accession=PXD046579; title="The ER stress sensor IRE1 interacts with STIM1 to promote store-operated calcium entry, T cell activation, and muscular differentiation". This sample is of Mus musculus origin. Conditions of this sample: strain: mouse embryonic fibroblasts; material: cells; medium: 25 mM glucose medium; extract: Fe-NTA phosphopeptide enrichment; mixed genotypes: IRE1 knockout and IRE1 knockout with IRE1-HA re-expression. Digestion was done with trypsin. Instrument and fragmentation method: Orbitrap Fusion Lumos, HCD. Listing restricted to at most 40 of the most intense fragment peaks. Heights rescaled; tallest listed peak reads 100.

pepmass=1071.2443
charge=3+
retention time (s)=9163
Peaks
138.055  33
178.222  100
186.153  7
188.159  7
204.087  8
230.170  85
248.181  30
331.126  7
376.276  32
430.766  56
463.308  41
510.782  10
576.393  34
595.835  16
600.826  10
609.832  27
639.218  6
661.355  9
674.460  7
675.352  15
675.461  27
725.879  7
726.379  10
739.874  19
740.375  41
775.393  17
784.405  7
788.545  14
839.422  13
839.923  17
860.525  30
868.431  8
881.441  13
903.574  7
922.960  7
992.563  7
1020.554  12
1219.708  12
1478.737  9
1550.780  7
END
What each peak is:
m/z 230.170: cleaved tag
m/z 430.766: b4^2
m/z 463.308: y2
m/z 576.393: y3
m/z 376.276: y1
m/z 860.525: b4
m/z 675.461: y4
m/z 609.832: b7^2
m/z 739.874: b9^2
m/z 775.393: b10^2
m/z 839.923: b11^2+i
m/z 675.352: b8^2
m/z 788.545: y5
m/z 839.422: b11^2
m/z 1219.708: y9
m/z 1020.554: b5
m/z 510.782: b5^2
m/z 600.826: b7-18^2
m/z 1478.737: b9
m/z 992.563: a5
m/z 903.574: y6
m/z 331.126: int(TND)
m/z 674.460: b2
Putative peptide: [+229.1629]-SK[+229.1629]ADC[+57.0215]PTMEAQTTLTTNDIVISK[+229.1629], 99%
Intensity explained: 62%; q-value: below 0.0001; From protein: Protein Red (Ik, Q9Z1M8); Location: 259-281; Protein's organism: Mus musculus